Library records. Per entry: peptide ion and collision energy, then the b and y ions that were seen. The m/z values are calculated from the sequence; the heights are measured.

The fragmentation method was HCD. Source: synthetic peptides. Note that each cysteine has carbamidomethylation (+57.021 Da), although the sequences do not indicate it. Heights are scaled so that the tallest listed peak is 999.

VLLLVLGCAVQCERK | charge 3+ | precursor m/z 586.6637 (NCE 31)
147.1128 | 70 <y_1>;
213.1598 | 719 <b_2>;
303.2139 | 70 <y_2>;
326.2438 | 460 <b_3>;
439.3279 | 120 <b_4>;
525.7446 | 50 <y_8++>;
538.3963 | 20 <b_5>;
554.2553 | 470 <y_9++>;
592.2872 | 100 <y_4>;
610.7974 | 799 <y_10++>;
660.3315 | 789 <y_11++>;
716.8736 | 749 <y_12++>;
720.3458 | 220 <y_5>;
773.4156 | 999 <y_13++>;
819.4141 | 160 <y_6>;
829.9576 | 140 <y_14++>;
890.4512 | 150 <y_7>;
1050.4819 | 80 <y_8>;
1107.5034 | 350 <y_9>;
1220.5874 | 190 <y_10>;
1319.6559 | 60 <y_11>

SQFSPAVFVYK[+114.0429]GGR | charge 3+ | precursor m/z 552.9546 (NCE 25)
175.1190 | 30 <y_1>;
216.0979 | 709 <b_2>;
232.1404 | 20 <y_2>;
289.1619 | 230 <y_3>;
347.6852 | 130 <y_5++>;
363.1663 | 90 <b_3>;
397.2194 | 110 <y_6++>;
450.1983 | 40 <b_4>;
470.7536 | 110 <y_7++>;
520.2878 | 50 <y_8++>;
531.2997 | 220 <y_4>;
555.8063 | 20 <y_9++>;
604.3328 | 999 <y_10++>;
618.2882 | 90 <b_6>;
647.8488 | 330 <y_11++>;
694.3631 | 609 <y_5>;
717.3566 | 150 <b_7>;
721.3830 | 450 <y_12++>;
793.4315 | 300 <y_6>;
864.4250 | 90 <b_8>;
940.4999 | 430 <y_7>;
963.4935 | 20 <b_9>;
1039.5684 | 80 <y_8>;
1110.6055 | 30 <y_9>;
1207.6582 | 40 <y_10>

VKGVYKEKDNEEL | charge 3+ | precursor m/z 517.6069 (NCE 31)
132.1019 | 949 <y_1>;
228.1707 | 350 <b_2>;
261.1445 | 60 <y_2>;
285.1921 | 100 <b_3>;
338.2130 | 10 <b_6++>;
384.2605 | 80 <b_4>;
402.7343 | 30 <b_7++>;
466.7818 | 20 <b_8++>;
502.7484 | 40 <y_8++>;
504.2300 | 20 <y_4>;
524.2953 | 40 <b_9++>;
547.3239 | 70 <b_5>;
581.3168 | 100 <b_10++>;
584.2800 | 100 <y_9++>;
633.8143 | 30 <y_10++>;
645.8381 | 470 <b_11++>;
662.3250 | 999 <y_11++>;
675.4188 | 40 <b_6>;
710.3594 | 769 <b_12++>;
726.3724 | 460 <y_12++>;
747.3519 | 60 <y_6>;
804.4614 | 30 <b_7>;
876.3945 | 100 <y_7>;
1004.4895 | 40 <y_8>;
1167.5529 | 20 <y_9>